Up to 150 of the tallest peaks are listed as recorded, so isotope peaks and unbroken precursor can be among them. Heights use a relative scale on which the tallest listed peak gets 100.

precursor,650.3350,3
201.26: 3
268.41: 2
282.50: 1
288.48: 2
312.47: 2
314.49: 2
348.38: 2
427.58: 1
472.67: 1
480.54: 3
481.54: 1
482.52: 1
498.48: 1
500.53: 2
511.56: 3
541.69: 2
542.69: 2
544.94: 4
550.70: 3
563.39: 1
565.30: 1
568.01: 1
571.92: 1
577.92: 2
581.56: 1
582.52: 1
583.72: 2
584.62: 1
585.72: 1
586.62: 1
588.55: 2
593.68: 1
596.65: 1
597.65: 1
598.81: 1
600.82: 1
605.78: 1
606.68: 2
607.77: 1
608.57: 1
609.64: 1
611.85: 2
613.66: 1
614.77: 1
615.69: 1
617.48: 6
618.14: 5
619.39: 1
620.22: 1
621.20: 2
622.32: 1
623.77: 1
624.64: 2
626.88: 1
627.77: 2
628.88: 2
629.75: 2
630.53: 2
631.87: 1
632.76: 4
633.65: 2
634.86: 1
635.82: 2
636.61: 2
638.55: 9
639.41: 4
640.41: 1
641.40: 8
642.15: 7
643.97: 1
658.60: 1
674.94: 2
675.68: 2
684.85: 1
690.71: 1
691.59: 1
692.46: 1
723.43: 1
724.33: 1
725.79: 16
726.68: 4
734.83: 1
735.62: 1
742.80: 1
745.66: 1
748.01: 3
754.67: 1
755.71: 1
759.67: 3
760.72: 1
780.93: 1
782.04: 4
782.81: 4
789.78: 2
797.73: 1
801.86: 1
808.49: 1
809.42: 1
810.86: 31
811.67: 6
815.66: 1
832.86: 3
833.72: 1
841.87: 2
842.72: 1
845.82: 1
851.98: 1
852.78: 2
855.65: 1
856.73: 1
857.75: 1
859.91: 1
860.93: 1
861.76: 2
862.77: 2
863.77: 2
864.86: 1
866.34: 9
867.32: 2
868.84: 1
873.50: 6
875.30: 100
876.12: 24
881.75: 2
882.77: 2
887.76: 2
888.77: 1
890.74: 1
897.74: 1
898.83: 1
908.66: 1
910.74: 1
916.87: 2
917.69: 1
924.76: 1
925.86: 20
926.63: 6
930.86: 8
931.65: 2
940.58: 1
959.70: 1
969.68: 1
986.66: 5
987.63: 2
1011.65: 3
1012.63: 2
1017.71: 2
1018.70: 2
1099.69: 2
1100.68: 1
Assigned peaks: 674.94 is y11++; 725.79 is y12++ +T; 782.04 is y13++ +L; 810.86 is y14++ +G; 875.30 is y15++ +E; 925.86 is y16++ +T; 201.26 is b2+ +VT; 866.34 is y15-H2O++ or y15-NH3++
Possible peptides:
- VTEGLTDVILYHQPDDK[Label:13C(6)] - confident
PTMs: a heavy SILAC label on K17; Formula: C80[13C]6H135N21O30; Monoisotopic mass: 1947.9885 Da; Intensity explained: 38%; Bond coverage: 6 of 16; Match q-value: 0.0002; Protein: Heterogeneous nuclear ribonucleoprotein Q (SYNCRIP, O60506); Protein's organism: Homo sapiens; Observed mass: 1947.983 Da; Residues whose order the peaks leave open: D7-K17

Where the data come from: The origin of the sample is Homo sapiens. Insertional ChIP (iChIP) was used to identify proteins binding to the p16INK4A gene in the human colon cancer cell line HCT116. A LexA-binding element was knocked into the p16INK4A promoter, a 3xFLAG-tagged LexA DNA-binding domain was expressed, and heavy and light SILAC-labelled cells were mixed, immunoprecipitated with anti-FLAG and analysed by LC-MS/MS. Conditions of this sample: strain: HCT116; material: cells; treatment: anti-FLAG immunoprecipitation (iChIP of p16INK4A locus). Digestion: trypsin. Acquired on LTQ Orbitrap Velos with CID. Fragment masses are of low resolution, good to about 0.5 m/z.